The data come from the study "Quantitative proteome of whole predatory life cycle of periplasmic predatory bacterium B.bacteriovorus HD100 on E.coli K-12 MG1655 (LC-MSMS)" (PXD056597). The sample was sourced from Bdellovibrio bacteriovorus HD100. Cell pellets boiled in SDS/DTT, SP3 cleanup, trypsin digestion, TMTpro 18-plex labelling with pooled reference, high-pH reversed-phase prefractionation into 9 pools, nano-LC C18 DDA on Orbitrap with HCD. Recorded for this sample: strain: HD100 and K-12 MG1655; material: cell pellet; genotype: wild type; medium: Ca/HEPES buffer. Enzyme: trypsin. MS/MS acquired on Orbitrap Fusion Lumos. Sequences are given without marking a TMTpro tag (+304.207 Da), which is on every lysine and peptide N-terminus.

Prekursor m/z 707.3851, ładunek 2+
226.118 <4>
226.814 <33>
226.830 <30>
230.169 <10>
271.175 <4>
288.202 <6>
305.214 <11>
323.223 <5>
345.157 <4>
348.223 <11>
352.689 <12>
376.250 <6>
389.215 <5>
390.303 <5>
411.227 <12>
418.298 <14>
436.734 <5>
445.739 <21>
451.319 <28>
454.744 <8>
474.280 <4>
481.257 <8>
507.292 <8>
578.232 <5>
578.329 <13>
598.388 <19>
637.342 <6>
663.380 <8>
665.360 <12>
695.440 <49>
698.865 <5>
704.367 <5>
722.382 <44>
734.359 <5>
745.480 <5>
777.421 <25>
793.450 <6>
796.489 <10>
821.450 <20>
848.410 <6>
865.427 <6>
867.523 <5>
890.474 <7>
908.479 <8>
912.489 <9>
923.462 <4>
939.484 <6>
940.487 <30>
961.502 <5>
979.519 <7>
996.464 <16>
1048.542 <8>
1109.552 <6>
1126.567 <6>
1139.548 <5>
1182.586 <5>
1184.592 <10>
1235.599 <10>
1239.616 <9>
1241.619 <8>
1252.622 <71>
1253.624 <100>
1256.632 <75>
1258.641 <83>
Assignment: LMNNYWIR (confidence 99%)
Precursor error: -0.2 ppm | Cleavages seen: 6 of 7 | Protein match: CBS domain-containing protein (Bd3203, Q6MIF6) | Location: 28-35 | Organism: Bdellovibrio bacteriovorus | Measured neutral mass: 1412.756 Da | Order taken from the database: I7-R8
Fragment ions:
mz,ion
940.49,b5
777.42,b4
996.46,y7
418.30,b1
305.21,intact tag
912.49,a5
663.38,b3
1126.57,b6
637.34,y4
865.43,y6
288.20,y2
848.41,y6-NH3
390.30,a1
734.36,y5-NH3
698.87,parent-NH3++
474.28,y3
923.46,b5-NH3
271.18,y2-NH3